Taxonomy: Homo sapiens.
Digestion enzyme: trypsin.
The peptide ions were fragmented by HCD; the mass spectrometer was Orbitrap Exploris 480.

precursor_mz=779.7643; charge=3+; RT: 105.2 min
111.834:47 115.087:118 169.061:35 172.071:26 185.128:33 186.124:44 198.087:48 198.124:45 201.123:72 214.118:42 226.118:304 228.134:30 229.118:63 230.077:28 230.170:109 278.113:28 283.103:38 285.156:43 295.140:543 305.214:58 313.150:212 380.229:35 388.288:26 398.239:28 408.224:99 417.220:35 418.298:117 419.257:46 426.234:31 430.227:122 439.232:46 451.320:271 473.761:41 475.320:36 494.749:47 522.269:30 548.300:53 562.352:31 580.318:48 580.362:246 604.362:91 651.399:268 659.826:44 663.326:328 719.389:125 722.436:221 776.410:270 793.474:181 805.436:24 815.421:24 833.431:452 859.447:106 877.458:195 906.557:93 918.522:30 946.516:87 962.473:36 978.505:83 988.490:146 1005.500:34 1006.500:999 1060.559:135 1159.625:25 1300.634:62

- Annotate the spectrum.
  1006.500 b6; 295.140 internal PQS-18; 663.326 b3; 226.118 internal PQ; 451.320 y1; 776.410 b4; 651.399 y3; 580.362 y2; 722.436 y4; 313.150 internal PQS; 877.458 b5; 793.474 y5; 988.490 b6-18; 859.447 b5-18; 906.557 y6; 978.505 a6; 201.123 internal SI; 229.118 internal DI; 1300.634 b9-18; 305.214 tag ion; 548.300 b2; 419.257 b1; 198.124 internal PQ-28; 214.118 internal AAA; 185.128 internal LA; 562.352 y2-18; 426.234 internal PQSI

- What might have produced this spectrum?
  [TMTpro]-NEDITEPQSILAAAEK[TMTpro], 99%

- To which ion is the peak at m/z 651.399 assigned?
  What appears at m/z 651.399 is y3, namely the last 3 residues (AEK), charge 1+.